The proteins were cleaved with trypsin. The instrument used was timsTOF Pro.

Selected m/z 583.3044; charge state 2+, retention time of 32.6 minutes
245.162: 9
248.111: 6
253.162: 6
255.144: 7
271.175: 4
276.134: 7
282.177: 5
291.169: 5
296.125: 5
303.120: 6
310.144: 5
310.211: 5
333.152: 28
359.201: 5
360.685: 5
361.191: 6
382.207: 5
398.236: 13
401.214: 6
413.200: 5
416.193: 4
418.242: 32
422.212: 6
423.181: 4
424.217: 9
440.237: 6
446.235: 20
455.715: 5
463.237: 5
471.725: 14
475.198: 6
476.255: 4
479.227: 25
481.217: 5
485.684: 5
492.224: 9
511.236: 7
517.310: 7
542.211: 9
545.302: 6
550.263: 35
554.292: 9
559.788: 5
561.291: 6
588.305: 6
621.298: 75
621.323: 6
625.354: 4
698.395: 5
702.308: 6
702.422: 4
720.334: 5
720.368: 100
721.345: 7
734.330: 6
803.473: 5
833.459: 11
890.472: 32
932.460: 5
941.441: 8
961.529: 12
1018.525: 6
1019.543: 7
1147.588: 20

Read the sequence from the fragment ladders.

The precursor sits at m/z 583.3044 with charge 2+, so the neutral mass is 1164.594 Da.

Beginning at water plus a proton (19.018), read the y ions from the C-terminus:
y? 291.169: +272.151 = a stretch of undetermined residues
y? 422.212: +131.043 = M
y? 479.227: +57.015 = G
y? 550.263: +71.036 = A
y? 621.298: +71.035 = A
y? 720.368: +99.070 = V
y? 833.459: +113.091 = L/I
y? 890.472: +57.013 = G
y? 961.529: +71.057 = A
Step from the final y ion to the whole peptide (MH+): 204.07 = a mass that would fit F + G, or G + M(+15.99)

Beginning at a proton (1.007), read the b ions from the N-terminus:
b? 276.134: +275.127 = a mass that would fit F + Q, or K + M(+15.99)
b? 333.152: +57.018 = G
b? 446.235: +113.083 = L/I
b? 545.302: +99.067 = V
b? 932.460: +387.158 = a stretch of undetermined residues
Delta mass, final b ion to full peptide (MH+ minus water): 215.13 = a mass that would fit K + S

Between the cleavages of b 932.460 and y 291.169, by the precursor mass: 57.02 = G

That gives [gap 204.07]AGLVAAGMG[gap 215.13]; these steps do not settle the rest. I and L are not distinguished.

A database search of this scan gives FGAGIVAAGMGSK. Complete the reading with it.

FG accounts for the 204.07 gap (calc. 204.090).
SK accounts for the 215.13 gap (calc. 215.127).
Whole peptide: calculated 1164.596 Da, measured 1164.594.

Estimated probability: 99%
Peaks accounted for: 720.368 y8 | 621.298 y7 | 550.263 y6 | 418.242 a5 | 890.472 y10 | 333.152 b4 | 479.227 y5 | 446.235 b5 | 961.529 y11 | 833.459 y9 | 517.310 a6 | 276.134 b3 | 422.212 y4 | 1018.525 y12 | 545.302 b6 | 291.169 y3 | 360.685 y8++ | 932.460 b11